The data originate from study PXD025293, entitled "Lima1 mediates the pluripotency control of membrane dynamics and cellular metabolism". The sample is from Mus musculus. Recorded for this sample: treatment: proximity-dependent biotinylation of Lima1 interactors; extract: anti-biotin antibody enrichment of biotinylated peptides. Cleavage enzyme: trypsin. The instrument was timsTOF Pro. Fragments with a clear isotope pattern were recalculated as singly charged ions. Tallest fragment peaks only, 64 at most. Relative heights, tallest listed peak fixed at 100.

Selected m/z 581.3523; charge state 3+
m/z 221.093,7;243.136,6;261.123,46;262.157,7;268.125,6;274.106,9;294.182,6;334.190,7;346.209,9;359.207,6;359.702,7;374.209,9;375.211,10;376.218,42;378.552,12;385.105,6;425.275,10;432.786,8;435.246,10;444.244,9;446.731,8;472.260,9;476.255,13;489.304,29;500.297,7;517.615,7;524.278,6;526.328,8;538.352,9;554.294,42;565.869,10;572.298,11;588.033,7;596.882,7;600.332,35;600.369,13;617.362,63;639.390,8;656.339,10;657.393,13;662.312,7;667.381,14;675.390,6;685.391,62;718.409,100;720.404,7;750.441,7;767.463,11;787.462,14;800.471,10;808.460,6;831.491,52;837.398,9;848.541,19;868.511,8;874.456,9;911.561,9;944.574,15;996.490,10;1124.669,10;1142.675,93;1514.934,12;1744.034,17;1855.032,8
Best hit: IIPYIPTLITQLTQK
Posterior probability: 99%
Formula: C83H140N18O22
Matched intensity: 57%
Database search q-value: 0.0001
Protein match: Exportin-2 (Cse1l, Q9ERK4)
Residues: 587-601
Observed mass: 1741.035 Da
Peptide ends: one end was not made by the enzyme
Order taken from the database: I1-I5, P6-T7, T13-K15
Peak identities:
* 376.218 = y3
* 489.304 = y4
* 617.362 = y5
* 718.409 = y6
* 359.702 = y6(2+)
* 831.491 = y7
* 944.574 = y8
* 1142.675 = y10
* 600.369 = b5
* 911.561 = b8
* 600.332 = y5-NH3
* 1124.669 = y10-H2O
* 261.123 = PY internal
* 374.209 = IPY internal
* 425.275 = IPTL internal
* 444.244 = TQLT internal
* 685.391 = PYIPTL internal